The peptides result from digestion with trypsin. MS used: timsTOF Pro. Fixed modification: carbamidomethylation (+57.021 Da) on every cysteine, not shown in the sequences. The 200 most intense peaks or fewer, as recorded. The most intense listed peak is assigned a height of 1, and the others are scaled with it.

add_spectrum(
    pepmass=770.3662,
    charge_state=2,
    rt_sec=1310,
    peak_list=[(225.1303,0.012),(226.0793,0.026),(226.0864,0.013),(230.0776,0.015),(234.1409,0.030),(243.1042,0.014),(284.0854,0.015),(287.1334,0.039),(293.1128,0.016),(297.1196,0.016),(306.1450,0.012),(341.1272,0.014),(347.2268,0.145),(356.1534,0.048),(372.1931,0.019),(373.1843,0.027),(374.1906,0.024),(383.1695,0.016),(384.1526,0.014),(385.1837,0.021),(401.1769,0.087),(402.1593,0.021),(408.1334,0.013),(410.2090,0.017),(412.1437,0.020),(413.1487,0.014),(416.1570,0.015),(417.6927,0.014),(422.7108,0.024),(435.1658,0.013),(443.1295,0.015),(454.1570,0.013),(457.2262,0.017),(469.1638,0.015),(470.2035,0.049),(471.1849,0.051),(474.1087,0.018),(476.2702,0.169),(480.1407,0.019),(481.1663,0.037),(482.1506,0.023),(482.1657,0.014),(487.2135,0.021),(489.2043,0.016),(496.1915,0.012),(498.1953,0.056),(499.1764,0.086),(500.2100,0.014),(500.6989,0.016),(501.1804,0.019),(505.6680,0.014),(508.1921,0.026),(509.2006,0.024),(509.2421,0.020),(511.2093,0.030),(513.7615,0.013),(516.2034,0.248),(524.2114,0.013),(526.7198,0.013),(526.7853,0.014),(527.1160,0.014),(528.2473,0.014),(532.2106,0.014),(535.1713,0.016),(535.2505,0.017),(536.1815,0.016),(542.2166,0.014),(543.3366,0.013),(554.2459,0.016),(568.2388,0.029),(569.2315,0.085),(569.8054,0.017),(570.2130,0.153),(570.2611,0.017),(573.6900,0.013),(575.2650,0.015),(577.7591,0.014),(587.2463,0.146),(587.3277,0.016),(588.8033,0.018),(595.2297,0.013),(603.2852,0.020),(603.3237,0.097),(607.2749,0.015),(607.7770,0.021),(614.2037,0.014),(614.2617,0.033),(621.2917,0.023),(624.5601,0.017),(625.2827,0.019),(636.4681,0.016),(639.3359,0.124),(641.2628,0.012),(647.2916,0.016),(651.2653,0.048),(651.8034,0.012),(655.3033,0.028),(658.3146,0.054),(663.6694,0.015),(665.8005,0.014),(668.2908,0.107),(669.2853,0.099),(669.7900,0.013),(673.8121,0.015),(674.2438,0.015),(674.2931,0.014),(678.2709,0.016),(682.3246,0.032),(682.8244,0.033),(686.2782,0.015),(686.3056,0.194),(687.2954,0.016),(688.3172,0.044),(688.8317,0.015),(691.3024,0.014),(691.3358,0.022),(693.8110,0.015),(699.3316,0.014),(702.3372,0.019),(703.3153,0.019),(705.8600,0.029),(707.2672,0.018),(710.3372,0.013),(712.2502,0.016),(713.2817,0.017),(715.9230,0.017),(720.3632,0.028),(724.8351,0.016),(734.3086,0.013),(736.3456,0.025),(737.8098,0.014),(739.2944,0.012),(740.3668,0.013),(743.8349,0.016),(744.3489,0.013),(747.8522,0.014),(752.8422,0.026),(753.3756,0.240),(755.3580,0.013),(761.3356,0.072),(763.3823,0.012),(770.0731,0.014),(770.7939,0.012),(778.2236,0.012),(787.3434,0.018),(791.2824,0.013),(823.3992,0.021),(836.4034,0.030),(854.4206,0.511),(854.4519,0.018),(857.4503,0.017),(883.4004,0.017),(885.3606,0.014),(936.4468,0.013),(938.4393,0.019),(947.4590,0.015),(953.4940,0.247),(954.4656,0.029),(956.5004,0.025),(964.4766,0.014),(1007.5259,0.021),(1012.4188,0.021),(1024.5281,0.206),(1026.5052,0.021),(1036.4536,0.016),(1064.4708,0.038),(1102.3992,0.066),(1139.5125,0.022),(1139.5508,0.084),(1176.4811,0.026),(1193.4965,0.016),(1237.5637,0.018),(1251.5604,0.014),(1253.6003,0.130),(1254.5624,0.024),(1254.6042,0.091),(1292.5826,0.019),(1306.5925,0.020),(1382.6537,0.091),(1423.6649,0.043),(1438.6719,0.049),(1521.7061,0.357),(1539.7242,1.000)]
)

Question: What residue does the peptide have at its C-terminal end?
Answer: Lysine (K)

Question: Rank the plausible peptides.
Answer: TGQNDAVTNYEISK, high

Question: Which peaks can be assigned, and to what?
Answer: y2 (234.1409); y3 (347.2268); y4 (476.2702); y5 (639.3359); y6 (753.3756); y7 (854.4206); y8 (953.4940); y9 (1024.5281); y10 (1139.5508); y11 (1253.6003); y12++ (691.3358); y13 (1438.6719); b3 (287.1334); b4 (401.1769); b5 (516.2034); b6 (587.2463); b7 (686.3056); b8 (787.3434); b10 (1064.4708); b11 (1193.4965); b12 (1306.5925); y6-NH3 (736.3456); y7-H2O (836.4034); y8-NH3 (936.4468); y12-H2O++ (682.3246); y12-NH3++ (682.8244); b4-H2O (383.1695); b4-NH3 (384.1526); b5-H2O (498.1953); b5-NH3 (499.1764); b6-H2O (569.2315); b6-NH3 (570.2130); b7-H2O (668.2908); b7-NH3 (669.2853); b9-H2O (883.4004); b11-NH3 (1176.4811); a4 (373.1843); a7 (658.3146); parent (1539.7242); int. ND (230.0776); int. YE (293.1128); y11 isotope (1254.6042)

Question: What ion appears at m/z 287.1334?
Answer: The ion b3 gives the peak at m/z 287.1334; it corresponds to the first 3 residues (TGQ), charge 1+.

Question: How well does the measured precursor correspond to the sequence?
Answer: Calculated m/z: 770.3679; error: -2.2 ppm.

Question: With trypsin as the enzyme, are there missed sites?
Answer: It has none.

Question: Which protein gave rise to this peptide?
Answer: Flagellar M-ring protein (fliF, Q04954), residues 304 to 317.